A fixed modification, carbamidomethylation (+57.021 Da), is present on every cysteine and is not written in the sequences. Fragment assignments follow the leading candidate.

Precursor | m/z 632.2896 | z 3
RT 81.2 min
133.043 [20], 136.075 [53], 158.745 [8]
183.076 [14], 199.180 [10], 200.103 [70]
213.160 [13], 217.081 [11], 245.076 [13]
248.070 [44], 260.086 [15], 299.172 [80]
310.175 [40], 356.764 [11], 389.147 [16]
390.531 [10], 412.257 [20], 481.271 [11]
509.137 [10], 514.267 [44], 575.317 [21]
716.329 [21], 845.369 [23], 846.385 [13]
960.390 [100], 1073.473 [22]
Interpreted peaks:
133.043  C(cam) immonium
136.075  Y immonium
183.076  b2-NH3+
200.103  b2+
213.160  int(VL)
217.081  int(ES)
245.076  int(DE)
248.070  int(SC)
260.086  int(SN(deam)G)
299.172  b3+
310.175  y2+
389.147  int(CID)
412.257  b4+
514.267  y4+
575.317  b5+
716.329  y6+
845.369  y7+
960.390  y8+
1073.473  y9+
Sequence: AQVLYSCIDESN(deam)GFYK, 0.98
Formula: C84H123N19O29S
Error: +0.8 ppm
Intensity explained: 90%
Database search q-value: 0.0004
Source protein: Phosphoserine aminotransferase (serC, P80862)
Residues: 269-284
Observed mass: 1893.847 Da

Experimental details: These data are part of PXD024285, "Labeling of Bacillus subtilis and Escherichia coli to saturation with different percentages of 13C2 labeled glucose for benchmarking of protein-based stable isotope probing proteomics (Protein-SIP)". Species in the dataset: Escherichia coli and Bacillus subtilis subsp. subtilis 6051-HGW. Conditions of this sample: strain: ATCC 6051; material: cells; medium: Bacillus minimal medium with glucose; treatment: glucose-2-13C labeling; dose: 0% 13C2 glucose (natural abundance). Digested with trypsin. Spectra were acquired by HCD fragmentation; the instrument was Q Exactive Plus.